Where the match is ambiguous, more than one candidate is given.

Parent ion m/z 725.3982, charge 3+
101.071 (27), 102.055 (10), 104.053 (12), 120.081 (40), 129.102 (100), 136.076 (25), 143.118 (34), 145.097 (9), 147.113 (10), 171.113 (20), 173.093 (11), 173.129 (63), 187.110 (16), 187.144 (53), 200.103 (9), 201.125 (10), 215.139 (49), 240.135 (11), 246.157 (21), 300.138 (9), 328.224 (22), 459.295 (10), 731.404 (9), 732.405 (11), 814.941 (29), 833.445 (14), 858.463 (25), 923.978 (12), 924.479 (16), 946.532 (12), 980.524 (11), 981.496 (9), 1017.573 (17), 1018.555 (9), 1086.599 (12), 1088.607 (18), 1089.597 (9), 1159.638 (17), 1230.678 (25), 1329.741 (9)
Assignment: TLLMSPAMVAAAALTGKVSDAR
Certainty: near certain, 99%
Close rivals: nothing close
Precursor mass error: +5.9 ppm | Intensity explained: 54% | Protein match: 3-isopropylmalate dehydratase large subunit (leuC, B2UPW8) | Location: 443-464 | Organism: Akkermansia muciniphila | Measured neutral mass: 2173.173 Da
Ion assignments:
  104.053 immonium M
  143.118 VA-CO internal
  171.113 VA internal
  187.110 VS internal
  187.144 a2
  215.139 b2
  246.157 y2
  300.138 PAM internal
  328.224 b3
  732.405 y7
  814.941 y17++
  833.445 y8
  858.463 y18++
  923.978 y19++
  924.479 y19++ 13C
  946.532 y9
  980.524 y20++
  1017.573 y10
  1088.607 y11
  1159.638 y12
  1230.678 y13
  1329.741 y14

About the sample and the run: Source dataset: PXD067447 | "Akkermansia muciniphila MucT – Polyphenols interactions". Sample: Akkermansia muciniphila ATCC BAA-835. The proteins underwent trypsin digestion. These are HCD spectra acquired on Orbitrap Exploris 480.